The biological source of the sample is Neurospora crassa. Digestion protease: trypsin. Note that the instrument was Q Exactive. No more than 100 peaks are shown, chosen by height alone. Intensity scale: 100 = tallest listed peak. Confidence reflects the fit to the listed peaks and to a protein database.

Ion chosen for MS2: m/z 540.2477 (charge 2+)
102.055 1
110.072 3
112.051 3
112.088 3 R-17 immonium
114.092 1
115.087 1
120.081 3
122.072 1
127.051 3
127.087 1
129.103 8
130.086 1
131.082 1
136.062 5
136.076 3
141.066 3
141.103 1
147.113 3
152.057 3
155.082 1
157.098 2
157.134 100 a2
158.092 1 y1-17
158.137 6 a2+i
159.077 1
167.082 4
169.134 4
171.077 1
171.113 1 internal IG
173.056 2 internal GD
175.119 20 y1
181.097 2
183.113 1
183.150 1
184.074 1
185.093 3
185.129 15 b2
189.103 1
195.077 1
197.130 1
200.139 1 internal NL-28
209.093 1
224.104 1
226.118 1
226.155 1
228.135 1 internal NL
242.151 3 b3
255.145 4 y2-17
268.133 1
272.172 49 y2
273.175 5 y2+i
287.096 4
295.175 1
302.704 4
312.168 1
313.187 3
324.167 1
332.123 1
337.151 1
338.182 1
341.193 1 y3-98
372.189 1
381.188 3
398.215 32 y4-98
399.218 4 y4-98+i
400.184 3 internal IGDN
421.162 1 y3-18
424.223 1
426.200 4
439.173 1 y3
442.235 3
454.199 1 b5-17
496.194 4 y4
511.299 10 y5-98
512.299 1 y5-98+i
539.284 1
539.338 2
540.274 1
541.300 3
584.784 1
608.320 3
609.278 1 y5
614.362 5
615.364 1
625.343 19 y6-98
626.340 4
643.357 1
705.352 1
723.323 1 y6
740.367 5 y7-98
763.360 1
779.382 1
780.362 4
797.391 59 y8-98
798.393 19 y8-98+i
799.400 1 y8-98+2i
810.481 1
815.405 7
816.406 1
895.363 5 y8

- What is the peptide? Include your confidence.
  AIGDNLGS(+79.97)PR
Estimated probability: 99%
Other candidates: none found